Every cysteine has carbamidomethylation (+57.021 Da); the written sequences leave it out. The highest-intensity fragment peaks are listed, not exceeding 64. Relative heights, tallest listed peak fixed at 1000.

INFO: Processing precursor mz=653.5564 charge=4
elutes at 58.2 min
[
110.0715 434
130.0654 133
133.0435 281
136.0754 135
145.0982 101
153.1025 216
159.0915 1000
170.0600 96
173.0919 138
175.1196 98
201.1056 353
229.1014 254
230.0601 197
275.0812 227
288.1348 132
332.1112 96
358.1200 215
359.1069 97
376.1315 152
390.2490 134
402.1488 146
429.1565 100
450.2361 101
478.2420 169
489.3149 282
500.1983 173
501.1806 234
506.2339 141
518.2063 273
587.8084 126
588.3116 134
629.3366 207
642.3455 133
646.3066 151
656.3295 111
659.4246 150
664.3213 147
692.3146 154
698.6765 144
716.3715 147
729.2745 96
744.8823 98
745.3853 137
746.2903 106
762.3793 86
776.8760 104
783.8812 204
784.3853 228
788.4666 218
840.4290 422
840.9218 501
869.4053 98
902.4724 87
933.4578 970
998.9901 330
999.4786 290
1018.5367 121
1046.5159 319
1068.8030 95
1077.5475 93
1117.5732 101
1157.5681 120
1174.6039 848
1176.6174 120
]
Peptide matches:
1. CNTAAPMWLN(-17.03)GTHPSSDEGIVSRK	70%
2. something else	30%
Precursor neutral mass: 2610.196 Da
Peaks accounted for: imm W (159.0915); y17++ (933.4578); y11+ (1174.6039); imm H (110.0715); y16++ (840.4290); internal PM-CO (201.1056); y18++ (998.9901); y4+ (489.3149); a1+ (133.0435); b5+ (518.2063); internal PM (229.1014); b5-NH3+ (501.1806); y15++ M+1 (784.3853); b2+ (275.0812); y7+ (788.4666); b3-H2O+ (358.1200); y15++ (783.8812); b5-H2O+ (500.1983); b3+ (376.1315); y6+ (659.4246); y19+++ (698.6765); internal TA (173.0919); y11++ M+1 (588.3116); y3+ (390.2490); y11++ (587.8084); y11-NH3+ (1157.5681); y12++ (656.3295); b7+ (746.2903); internal TA-CO (145.0982); b4-H2O+ (429.1565); b3-NH3+ (359.1069); b7-NH3+ (729.2745); internal SDE (332.1112); y10+ (1077.5475)

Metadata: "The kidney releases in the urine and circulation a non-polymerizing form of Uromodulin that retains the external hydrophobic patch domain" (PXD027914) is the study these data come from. Organism: Homo sapiens. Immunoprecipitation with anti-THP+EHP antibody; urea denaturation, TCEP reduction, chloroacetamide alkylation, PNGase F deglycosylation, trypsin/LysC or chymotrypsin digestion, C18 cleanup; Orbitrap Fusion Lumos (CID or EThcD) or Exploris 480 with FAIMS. Sample details: material: urine; method: Orbitrap Exploris 480, FAIMS 3 compensation voltages, 180 min gradient. enzyme=trypsin. Fragmentation was carried out by HCD.